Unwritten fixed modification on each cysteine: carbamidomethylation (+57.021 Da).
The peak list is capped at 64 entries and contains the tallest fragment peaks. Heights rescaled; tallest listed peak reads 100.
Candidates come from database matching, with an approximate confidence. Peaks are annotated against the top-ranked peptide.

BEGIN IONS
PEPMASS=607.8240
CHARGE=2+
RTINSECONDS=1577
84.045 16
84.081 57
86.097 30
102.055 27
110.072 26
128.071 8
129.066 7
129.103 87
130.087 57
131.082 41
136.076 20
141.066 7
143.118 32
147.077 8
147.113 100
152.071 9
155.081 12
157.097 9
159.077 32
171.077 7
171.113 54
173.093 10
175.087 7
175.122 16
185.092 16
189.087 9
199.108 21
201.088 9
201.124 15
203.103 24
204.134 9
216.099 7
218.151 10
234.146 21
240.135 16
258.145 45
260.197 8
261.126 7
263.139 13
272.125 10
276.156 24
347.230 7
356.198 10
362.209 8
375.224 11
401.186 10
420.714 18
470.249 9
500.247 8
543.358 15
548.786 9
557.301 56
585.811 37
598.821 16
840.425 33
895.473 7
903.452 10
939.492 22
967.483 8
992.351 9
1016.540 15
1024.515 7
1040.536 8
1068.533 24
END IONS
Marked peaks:
147.113 → y1
276.156 → y2
375.224 → y3
903.452 → y7
1016.540 → y8
557.301 → y9 2+
199.108 → b2
840.425 → b7
420.714 → b7 2+
939.492 → b8
470.249 → b8 2+
1068.533 → b9
129.103 → y1-H2O
130.087 → y1-NH3
258.145 → y2-H2O
548.786 → y9-NH3 2+
171.113 → a2
1040.536 → a9
598.821 → p-H2O 2+
84.045 → immonium E-H2O
84.081 → immonium K-NH3
86.097 → immonium L/I
102.055 → immonium E
Proposed peptide: TPLNREEVEK
Reliability: 0.99
Other contenders: none
Chemical formula: C51H87N15O19; Precursor mass error: +2.6 ppm; Share of listed intensity explained: 57%; Cleavages seen: 6 of 9; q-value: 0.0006; Protein match: Mitochondrial import inner membrane translocase subunit tim-16 (F45G2.8, O62250); Position in protein: 75-84; Organism: Caenorhabditis elegans; Order not fixed by the main ion series: N4-E7

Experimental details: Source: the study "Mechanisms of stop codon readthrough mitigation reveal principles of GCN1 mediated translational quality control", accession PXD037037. The study covers Caenorhabditis elegans and Homo sapiens. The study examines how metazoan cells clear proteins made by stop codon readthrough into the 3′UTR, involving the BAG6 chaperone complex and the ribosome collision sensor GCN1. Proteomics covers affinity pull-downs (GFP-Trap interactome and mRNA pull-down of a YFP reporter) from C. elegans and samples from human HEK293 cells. Protease: trypsin. MS/MS on Q Exactive HF, fragmentation by HCD.